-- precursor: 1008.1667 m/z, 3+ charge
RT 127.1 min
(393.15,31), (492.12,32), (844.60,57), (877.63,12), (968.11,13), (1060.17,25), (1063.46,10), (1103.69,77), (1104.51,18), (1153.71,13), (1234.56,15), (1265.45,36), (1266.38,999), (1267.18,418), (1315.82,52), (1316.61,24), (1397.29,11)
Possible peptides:
* DNYVPEVSALDQEIIEVDPDTK(+8.01)EM(+15.99)LK(+8.01) (low)
Marked peaks:
mz,ion
1060.17,y18++
1103.69,y19++
1266.38,y22++
1315.82,y23++
393.15,b3
492.12,b4

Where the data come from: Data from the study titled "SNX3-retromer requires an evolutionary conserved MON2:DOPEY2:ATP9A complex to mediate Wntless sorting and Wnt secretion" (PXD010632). The sample was obtained from Homo sapiens. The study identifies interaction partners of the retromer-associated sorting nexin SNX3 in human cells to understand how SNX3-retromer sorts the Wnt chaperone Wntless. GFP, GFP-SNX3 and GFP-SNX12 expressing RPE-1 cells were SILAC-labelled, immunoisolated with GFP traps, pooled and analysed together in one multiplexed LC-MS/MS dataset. Conditions of this sample: strain: RPE-1; material: cell lysate; extract: GFP nanotrap immunoprecipitation; silac channels: GFP (light), GFP-SNX3 (medium), GFP-SNX12 (heavy). The protease here was trypsin. Data were collected with CID fragmentation on LTQ Orbitrap Velos. Fragment m/z values are accurate only to about 0.5.